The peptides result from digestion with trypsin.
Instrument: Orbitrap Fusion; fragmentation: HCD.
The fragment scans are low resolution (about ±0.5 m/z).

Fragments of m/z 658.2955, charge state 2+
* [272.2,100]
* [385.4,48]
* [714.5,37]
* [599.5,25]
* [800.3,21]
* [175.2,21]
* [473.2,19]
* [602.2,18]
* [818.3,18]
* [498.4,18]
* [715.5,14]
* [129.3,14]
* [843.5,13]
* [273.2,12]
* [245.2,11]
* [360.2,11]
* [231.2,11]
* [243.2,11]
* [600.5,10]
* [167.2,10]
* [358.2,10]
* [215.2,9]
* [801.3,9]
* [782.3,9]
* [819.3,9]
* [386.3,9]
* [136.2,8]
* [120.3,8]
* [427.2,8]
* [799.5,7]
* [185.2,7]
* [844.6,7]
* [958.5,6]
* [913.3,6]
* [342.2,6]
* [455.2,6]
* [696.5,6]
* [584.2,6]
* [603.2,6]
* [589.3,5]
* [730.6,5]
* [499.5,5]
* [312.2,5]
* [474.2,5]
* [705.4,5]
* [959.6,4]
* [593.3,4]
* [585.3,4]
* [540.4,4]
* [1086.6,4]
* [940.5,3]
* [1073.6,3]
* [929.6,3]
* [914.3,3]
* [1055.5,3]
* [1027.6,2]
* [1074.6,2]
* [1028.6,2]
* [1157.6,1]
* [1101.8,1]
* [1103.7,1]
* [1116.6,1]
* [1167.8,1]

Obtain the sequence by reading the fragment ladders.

A neutral mass of 1314.576 Da follows from the precursor at m/z 658.2955 with charge 2+.

y series (read from the C-terminus; start 19.018, water plus a proton):
y1 175.2: +156.2 = R
y2 272.2: +97.0 = P
y3 385.4: +113.2 = L/I
y4 498.4: +113.0 = L/I
y5 599.5: +101.1 = T
y6 714.5: +115.0 = D
y7 843.5: +129.0 = E
y8 958.5: +115.0 = D
y9 1073.6: +115.1 = D
Subtract the last y ion from the whole peptide (MH+): 242.0 = a gap (could be E + L/I, or K/Q + N, in either order)

b ladder, starting at 1.007 for a proton, read from the N-terminus:
b2 243.2: +242.2 = a gap (could be E + L/I, or K/Q + N, in either order)
b3 358.2: +115.0 = D
b4 473.2: +115.0 = D
b5 602.2: +129.0 = E
b7 818.3: +216.1 = a gap (could be C + L/I, or D + T, or E + S, in either order)

These singly charged ions give only part of the sequence: (242.2 Da)DDEDTLLPR. Each L may be isoleucine.

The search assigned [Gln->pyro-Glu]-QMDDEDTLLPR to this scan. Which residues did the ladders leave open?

[Gln->pyro-Glu]-QM weighs 242.073, for the gap of 242.2.
Calculated mass 1314.576 Da; observed 1314.576 Da.

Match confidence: 99%
Identified fragments:
y1 175.2
a2 215.2
b2 243.2
y2 272.2
b3 358.2
y3 385.4
y3 M+1 386.3
b4-H2O 455.2
b4 473.2
b4 M+1 474.2
y4 498.4
y4 M+1 499.5
b5-H2O 584.2
y5 599.5
y5 M+1 600.5
b5 602.2
b5 M+1 603.2
y6-H2O 696.5
y6 714.5
y6 M+1 715.5
b7-H2O 800.3
b7 818.3
b7 M+1 819.3
y7 843.5
y7 M+1 844.6
b8-H2O 913.3
y8-H2O 940.5
y8 958.5
y8 M+1 959.6
y9-H2O 1055.5
y9 1073.6
y9 M+1 1074.6